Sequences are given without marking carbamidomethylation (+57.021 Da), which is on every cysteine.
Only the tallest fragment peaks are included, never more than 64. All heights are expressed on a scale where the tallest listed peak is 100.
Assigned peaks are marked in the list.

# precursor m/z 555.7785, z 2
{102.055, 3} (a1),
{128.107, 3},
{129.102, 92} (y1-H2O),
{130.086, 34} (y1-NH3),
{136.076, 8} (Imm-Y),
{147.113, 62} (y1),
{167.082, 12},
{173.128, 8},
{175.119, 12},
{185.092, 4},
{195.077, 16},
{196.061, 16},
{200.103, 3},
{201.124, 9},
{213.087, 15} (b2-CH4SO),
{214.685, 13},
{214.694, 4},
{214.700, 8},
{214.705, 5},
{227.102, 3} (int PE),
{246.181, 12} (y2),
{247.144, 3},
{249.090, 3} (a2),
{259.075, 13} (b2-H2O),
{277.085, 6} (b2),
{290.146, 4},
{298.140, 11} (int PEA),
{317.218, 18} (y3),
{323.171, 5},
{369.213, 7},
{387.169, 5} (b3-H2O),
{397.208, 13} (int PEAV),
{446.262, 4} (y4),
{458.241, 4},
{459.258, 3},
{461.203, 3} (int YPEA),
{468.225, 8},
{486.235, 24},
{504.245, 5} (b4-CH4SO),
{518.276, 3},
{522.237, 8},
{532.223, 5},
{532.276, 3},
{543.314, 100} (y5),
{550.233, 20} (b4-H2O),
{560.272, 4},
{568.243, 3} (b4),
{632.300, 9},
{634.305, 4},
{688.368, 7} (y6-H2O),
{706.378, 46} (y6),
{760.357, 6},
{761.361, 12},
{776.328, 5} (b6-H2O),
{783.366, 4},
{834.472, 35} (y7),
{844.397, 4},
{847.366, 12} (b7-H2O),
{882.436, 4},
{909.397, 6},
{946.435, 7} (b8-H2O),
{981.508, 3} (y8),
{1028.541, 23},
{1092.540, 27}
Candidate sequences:
#1 EM[Oxidation]KYPEAVK (near certain)
Mods: oxidation on M2
Calculated mass: 1109.5427 Da
Mass error: -0.2 ppm
Intensity explained: 65%
Bond coverage: 8 of 8

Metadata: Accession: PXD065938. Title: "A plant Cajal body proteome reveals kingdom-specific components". Organism: Nicotiana benthamiana. Experimental condition: material: leaf; extract: streptavidin-enriched biotinylated proteins; treatment: biotin labelling; method: Q Exactive HF, top7; pooled peak list. Proteins were cut into peptides with trypsin. Processing: isotope clusters collapsed and converted to charge 1; other peaks left as measured.